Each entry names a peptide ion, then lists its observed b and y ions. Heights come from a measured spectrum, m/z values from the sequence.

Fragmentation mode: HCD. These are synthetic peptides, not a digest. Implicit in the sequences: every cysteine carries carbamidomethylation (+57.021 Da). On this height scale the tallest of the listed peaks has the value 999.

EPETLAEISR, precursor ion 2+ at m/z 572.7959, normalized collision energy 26
175.119 28 y1
227.103 15 b2
262.151 169 y2
288.161 3 y5(2+)
344.703 13 y6(2+)
356.145 5 b3
375.235 192 y3
395.227 18 y7(2+)
457.193 7 b4
459.748 11 y8(2+)
504.278 332 y4
508.275 79 y9(2+)
570.277 7 b5
575.315 999 y5
641.314 4 b6
688.399 312 y6
789.446 165 y7
883.441 4 b8
918.489 97 y8
1015.542 2 y9

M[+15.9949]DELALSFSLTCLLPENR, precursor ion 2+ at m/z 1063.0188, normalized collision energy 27
175.119 35 y1
263.070 110 b2
289.162 48 y2
392.112 160 b3
505.196 108 b4
515.257 999 y4
576.233 171 b5
628.341 161 y5
689.317 127 b6
741.425 47 y6
776.349 55 b7
901.456 112 y7
923.418 16 b8
1002.504 158 y8
1010.450 17 b9
1115.588 77 y9
1202.620 276 y10
1224.582 19 b11
1349.688 249 y11
1384.612 15 b12
1436.720 447 y12
1497.696 37 b13
1549.804 201 y13
1610.780 60 b14
1620.841 125 y14
1733.925 13 y15

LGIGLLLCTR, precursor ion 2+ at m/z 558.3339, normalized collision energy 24
171.113 78 b2
175.119 23 y1
276.167 59 y2
284.197 172 b3
341.218 248 b4
388.228 20 y6(2+)
416.739 19 y7(2+)
436.197 286 y3
454.302 282 b5
473.281 262 y8(2+)
501.792 60 y9(2+)
549.281 625 y4
567.386 202 b6
662.365 770 y5
680.471 60 b7
775.449 236 y6
832.471 999 y7
840.501 16 b8
941.549 5 b9
945.555 83 y8
1002.576 171 y9

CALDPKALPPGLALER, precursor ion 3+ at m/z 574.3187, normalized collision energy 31
175.119 139 y1
232.075 282 b2
345.159 116 b3
378.224 163 y7(2+)
417.246 46 y3
426.751 999 y8(2+)
435.231 39 b8(2+)
460.186 285 b4
488.283 108 y4
601.367 38 y5
631.385 154 y12(2+)
658.388 257 y6
755.441 974 y7
852.494 702 y8
869.455 315 b8
965.578 41 y9
1036.615 110 y10

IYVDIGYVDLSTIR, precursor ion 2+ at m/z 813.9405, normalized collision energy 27
175.119 79 y1
277.155 407 b2
376.223 70 b3
476.283 45 y4
491.250 306 b4
589.367 149 y5
604.334 65 b5
675.867 144 y12(2+)
704.394 153 y6
757.398 51 y13(2+)
803.462 231 y7
966.525 239 y8
1023.547 999 y9
1136.631 365 y10
1251.658 430 y11
1350.726 253 y12

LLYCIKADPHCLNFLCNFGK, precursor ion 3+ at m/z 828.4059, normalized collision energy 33
147.113 165 y1
204.134 289 y2
227.175 395 b2
351.203 253 y3
390.239 90 b3
465.246 158 y4
550.269 242 b4
606.316 32 b10(2+)
625.276 288 y5
663.353 91 b5
686.331 77 b11(2+)
705.326 421 y11(2+)
738.360 210 y6
753.853 901 y12(2+)
799.895 27 b13(2+)
862.486 99 b7
885.429 177 y7
910.932 122 y15(2+)
967.474 72 y16(2+)
977.512 999 b8
999.472 270 y8
1047.490 74 y17(2+)
1074.565 29 b9
1112.556 254 y9
1129.021 85 y18(2+)
1211.624 29 b10
1272.586 424 y10
1409.645 26 y11
1506.698 132 y12

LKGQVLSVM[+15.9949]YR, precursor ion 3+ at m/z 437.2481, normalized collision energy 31
175.119 156 y1
242.186 82 b2
263.671 20 b5(2+)
292.647 53 y4(2+)
299.208 14 b3
336.163 33 y5(2+)
338.182 174 y2
392.705 13 y6(2+)
427.266 167 b4
485.218 419 y3
526.335 513 b5
584.286 228 y4
598.826 31 y10(2+)
639.419 28 b6
671.318 999 y5
726.451 45 b7
784.402 89 y6
883.471 21 y7